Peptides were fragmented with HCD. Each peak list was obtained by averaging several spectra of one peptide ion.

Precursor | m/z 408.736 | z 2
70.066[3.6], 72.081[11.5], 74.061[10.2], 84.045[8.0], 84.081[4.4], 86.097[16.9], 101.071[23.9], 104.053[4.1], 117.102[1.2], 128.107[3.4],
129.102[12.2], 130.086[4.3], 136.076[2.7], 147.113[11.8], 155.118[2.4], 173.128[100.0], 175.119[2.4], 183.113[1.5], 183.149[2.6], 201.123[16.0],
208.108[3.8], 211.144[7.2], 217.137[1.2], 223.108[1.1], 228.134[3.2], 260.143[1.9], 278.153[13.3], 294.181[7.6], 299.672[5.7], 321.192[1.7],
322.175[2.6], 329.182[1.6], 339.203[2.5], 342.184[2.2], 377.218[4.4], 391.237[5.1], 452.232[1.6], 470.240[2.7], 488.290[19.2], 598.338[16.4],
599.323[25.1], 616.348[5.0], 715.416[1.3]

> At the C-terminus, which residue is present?
It is lysine (K).

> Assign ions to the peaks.
147.113 is y1 +K, 278.153 is y2 +M, 391.237 is y3 +L, 488.290 is y4 +P, 616.348 is y5 +Q, 715.416 is y6 +V, 201.123 is b2 +TV, 329.182 is b3 +Q, 129.102 is y1-H2O, 130.086 is y1-NH3, 260.143 is y2-H2O, 599.323 is y5-NH3, 183.113 is b2-H2O, 74.061 is a1, 173.128 is a2, 183.149 is internal-PL-CO, 211.144 is internal-PL, 228.134 is internal-VQ, 339.203 is internal-QPL, 342.184 is internal-PLM, 470.240 is internal-QPLM, 70.066 is Imm-P, 72.081 is Imm-V, 84.045 is Imm-Q-NH3, 84.081 is Imm-K-NH3, 86.097 is Imm-L/I, 101.071 is Imm-Q, 104.053 is Imm-M

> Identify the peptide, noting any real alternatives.
* TVQPLMK, confident, 99%

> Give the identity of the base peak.
m/z 173.128 represents a2, namely the first 2 residues (TV), charge 1+, minus CO.

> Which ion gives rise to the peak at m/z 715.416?
Ion y6 is the peak at m/z 715.416: the last 6 residues (VQPLMK), charge 1+.

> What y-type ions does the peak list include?
y1, y2, y3, y4, y5 and y6.